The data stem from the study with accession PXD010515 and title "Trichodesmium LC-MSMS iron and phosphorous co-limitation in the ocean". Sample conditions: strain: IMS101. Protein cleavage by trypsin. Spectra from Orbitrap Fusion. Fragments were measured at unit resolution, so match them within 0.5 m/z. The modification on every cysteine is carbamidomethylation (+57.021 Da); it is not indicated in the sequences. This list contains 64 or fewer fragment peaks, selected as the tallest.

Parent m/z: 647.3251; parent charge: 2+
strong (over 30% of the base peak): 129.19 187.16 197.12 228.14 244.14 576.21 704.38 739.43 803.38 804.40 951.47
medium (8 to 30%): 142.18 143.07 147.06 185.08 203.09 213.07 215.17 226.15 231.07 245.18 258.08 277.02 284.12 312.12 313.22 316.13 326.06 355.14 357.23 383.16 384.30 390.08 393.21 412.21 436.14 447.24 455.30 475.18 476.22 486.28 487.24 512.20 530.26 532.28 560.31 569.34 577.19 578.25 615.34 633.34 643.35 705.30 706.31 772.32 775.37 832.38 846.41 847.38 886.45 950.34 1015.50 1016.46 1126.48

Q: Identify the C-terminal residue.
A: K = lysine.

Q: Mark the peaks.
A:
mz,ion
147.06,y1
244.14,y2
357.23,y3
486.28,y4
633.34,y5
803.38,y7
950.34,y8
215.17,b2
129.19,y1-H2O
226.15,y2-H2O
197.12,b2-H2O
326.06,b3-H2O
530.26,b5-H2O
643.35,b6-H2O
187.16,a2
316.13,a3
804.40,y7 isotope

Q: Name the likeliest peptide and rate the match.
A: {"LTEM[+15.9949]GLM[+15.9949]ELPK": 0.99}

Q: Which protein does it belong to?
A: Putative sensor protein (Tery_4298, Q10WT1), residues 435 to 445.

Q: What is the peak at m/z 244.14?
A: m/z 244.14, ion y2, the last 2 residues (PK), charge 1+.

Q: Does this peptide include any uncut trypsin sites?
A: None were missed.